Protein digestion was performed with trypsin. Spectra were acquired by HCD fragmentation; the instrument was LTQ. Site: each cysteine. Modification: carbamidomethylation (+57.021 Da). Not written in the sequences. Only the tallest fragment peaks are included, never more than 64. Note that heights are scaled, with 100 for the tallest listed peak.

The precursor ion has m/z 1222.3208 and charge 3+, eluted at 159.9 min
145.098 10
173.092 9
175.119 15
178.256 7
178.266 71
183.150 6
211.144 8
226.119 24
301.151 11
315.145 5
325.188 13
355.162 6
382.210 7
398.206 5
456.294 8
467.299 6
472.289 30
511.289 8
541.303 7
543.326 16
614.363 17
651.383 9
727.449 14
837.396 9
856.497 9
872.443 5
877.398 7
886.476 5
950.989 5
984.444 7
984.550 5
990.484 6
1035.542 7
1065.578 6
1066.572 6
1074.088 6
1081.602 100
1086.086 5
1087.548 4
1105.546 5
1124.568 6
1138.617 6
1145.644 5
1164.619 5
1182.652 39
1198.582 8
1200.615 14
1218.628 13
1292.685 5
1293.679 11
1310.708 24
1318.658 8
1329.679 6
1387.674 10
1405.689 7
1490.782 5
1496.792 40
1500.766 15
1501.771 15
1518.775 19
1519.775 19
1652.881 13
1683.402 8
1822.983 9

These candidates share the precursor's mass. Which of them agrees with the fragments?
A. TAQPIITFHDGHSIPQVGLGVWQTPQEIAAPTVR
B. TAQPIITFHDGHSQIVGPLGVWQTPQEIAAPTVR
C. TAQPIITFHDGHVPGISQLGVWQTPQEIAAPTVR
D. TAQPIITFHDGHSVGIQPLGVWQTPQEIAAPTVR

The answer is A. In terms of matched b and y ions, the counts are 25 for A, 22 for B, 22 for C and 22 for D.

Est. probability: 90%
Annotation: 175.119 y1, 472.289 y4, 543.326 y5, 614.363 y6, 727.449 y7, 856.497 y8, 984.550 y9, 1081.602 y10, 541.303 y10^2+, 1182.652 y11, 1310.708 y12, 1496.792 y13, 1652.881 y15, 1822.983 y17, 1074.088 y20^2+, 173.092 b2, 301.151 b3, 398.206 b4, 511.289 b5, 1124.568 b10, 1318.658 b12, 1405.689 b13, 1518.775 b14, 872.443 b16^2+, 1035.542 b20^2+, 1293.679 y12-NH3, 1065.578 y20-NH3^2+, 1387.674 b13-H2O, 1500.766 b14-H2O, 145.098 a2, 1490.782 a14, 183.150 internal PI-CO, 211.144 internal PI, 226.119 internal QP, 315.145 internal WQ, 325.188 internal PQV, 355.162 internal PQE, 382.210 internal PQVG, 1501.771 b14-H2O isotope, 1519.775 b14 isotope